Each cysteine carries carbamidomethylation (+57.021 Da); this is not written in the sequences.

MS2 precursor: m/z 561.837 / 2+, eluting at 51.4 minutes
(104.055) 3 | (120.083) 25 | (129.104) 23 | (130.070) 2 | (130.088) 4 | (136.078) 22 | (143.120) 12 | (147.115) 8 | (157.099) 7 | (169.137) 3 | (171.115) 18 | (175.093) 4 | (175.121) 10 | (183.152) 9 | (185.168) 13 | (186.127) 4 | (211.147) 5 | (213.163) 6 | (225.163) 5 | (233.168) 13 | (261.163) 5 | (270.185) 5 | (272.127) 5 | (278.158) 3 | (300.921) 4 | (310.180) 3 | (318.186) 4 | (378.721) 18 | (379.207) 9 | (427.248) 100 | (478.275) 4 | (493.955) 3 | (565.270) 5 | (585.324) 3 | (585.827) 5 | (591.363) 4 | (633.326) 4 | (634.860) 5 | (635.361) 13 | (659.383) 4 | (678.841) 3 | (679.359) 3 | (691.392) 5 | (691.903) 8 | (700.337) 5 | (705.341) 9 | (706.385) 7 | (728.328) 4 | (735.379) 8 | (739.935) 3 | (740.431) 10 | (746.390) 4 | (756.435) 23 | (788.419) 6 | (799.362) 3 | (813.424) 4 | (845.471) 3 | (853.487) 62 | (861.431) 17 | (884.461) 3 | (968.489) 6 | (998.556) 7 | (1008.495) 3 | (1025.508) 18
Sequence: GLVPPEELIR
Confidence: very high, 99%
Runners-up: none close
Mods: none
Elemental formula: C51H87N13O15
Theoretical neutral mass: 1121.6445 Da
Intensity explained: 43%
Bond coverage: 5 of 9
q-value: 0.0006
Organism: Carnobacterium maltaromaticum
Measured neutral mass: 1121.659 Da
Stretches of unproven order: G1-L2, E6-I9
Explained peaks:
y1: 175.121
y5: 659.383
y6: 756.435
y6++: 378.721
y7: 853.487
y7++: 427.248
b2: 171.115
b3: 270.185
a2: 143.120
LV-CO internal: 185.168
LV internal: 213.163

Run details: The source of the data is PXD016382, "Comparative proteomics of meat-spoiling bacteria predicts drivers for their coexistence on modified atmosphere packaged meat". Recorded for this sample: material: bacterial cells; medium: meat simulation medium; time: exponential growth phase. The peptides result from digestion with trypsin. Instrument: Q Exactive HF-X (fragmentation by HCD).